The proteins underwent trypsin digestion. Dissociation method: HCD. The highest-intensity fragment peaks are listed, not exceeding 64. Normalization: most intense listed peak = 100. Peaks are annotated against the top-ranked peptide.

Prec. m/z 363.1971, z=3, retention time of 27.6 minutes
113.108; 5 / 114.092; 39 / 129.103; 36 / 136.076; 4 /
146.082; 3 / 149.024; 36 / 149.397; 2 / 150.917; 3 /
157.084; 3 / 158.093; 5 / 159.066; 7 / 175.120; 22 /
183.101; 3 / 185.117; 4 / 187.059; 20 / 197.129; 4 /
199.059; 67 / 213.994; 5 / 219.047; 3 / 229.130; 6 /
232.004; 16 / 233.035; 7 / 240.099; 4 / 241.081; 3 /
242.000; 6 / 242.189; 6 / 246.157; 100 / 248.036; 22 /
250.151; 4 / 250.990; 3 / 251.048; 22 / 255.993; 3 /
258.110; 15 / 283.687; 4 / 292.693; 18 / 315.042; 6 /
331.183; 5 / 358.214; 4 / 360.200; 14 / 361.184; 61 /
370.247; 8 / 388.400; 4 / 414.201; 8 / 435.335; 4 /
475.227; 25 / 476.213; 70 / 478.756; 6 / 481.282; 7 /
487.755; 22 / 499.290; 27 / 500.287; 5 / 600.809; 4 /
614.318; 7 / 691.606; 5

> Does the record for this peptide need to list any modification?
Yes. To be listed: deamidation on N7.

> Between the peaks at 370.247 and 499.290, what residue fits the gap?
The gap equals 129.043 and corresponds to glutamate (E), which has a residue mass of 129.043.

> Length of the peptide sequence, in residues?
Peptide length = 9 residues.

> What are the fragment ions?
175.120 = y1 +R; 246.157 = y2 +A; 361.184 = y3 +N[+0.9840]; 476.213 = y4 +D; 487.755 = y8(2+); 242.189 = b2 +LK; 370.247 = b3 +Q; 499.290 = b4 +E; 250.151 = b4(2+); 158.093 = y1-NH3; 229.130 = y2-NH3; 481.282 = b4-H2O; 240.099 = QE-H2O internal; 258.110 = QE internal

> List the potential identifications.
LKQEIDN[+0.9840]AR
Conf.: high